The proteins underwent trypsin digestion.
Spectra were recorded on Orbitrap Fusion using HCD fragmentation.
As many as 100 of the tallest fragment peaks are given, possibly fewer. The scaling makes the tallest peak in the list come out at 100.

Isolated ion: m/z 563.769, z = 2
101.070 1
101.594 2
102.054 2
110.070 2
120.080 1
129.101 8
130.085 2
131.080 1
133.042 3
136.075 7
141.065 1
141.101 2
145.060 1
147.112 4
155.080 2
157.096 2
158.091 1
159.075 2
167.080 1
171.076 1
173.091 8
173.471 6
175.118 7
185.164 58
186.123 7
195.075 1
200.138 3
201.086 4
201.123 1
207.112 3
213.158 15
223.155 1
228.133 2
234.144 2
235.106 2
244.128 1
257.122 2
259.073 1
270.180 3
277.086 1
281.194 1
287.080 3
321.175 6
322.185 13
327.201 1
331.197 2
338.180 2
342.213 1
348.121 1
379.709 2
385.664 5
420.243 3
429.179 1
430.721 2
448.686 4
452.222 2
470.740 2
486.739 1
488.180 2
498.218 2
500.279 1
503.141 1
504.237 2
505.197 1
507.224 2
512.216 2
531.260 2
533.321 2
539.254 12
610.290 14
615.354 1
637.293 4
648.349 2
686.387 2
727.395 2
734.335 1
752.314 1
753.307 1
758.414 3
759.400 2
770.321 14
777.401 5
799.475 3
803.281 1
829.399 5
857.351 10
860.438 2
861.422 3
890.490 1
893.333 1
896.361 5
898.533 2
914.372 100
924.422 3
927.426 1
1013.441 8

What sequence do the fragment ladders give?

Given a precursor m/z of 563.769 and a charge of 2+, the neutral mass equals 1125.523 Da.

From the C-terminus, the y series, with water plus one proton (19.018) as its origin:
y1 175.118: +156.100 = R
y2 338.180: +163.062 = Y
y3 452.222: +114.042 = N
y4 539.254: +87.032 = S
y5 610.290: +71.036 = A
y6 770.321: +160.031 = C(+57.02)
y7 857.351: +87.030 = S
y8 914.372: +57.021 = G
y9 1013.441: +99.069 = V
From the last y ion up to MH+: 113.09 = L/I

b ions, from the N-terminus, starting at a proton (1.007):
b2 213.158: +212.151 = a gap (could be L/I + V, in either order)
b3 270.180: +57.022 = G

It matches LVGSC(cam)ASNYR, which is 1125.524 Da by calculation. These steps cannot tell L from I.

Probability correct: 0.99
Matched peaks:
y1	175.118
y2	338.180
y3	452.222
y4	539.254
y5	610.290
y6	770.321
y6^2	385.664
y7	857.351
y7^2	429.179
y8	914.372
y9	1013.441
y9^2	507.224
b2	213.158
b3	270.180
y1-NH3	158.091
y6-H2O	752.314
y8-H2O	896.361
y8-H2O^2	448.686
y9-H2O^2	498.218
a2	185.164
internal-VG-CO	129.101
internal-AS-CO	131.080
internal-AS-H2O	141.065
internal-GS	145.060
internal-VG	157.096
internal-AS	159.075
internal-VGS	244.128
immonium C(cam)	133.042
immonium Y	136.075
Likely also present: AEM(ox)EDLVSSK (2+, m/z 562.76): y1 147.112, b2 201.086, y2 234.144, y3 321.175, b3 348.121, y4 420.243, y6 648.349, y8 924.422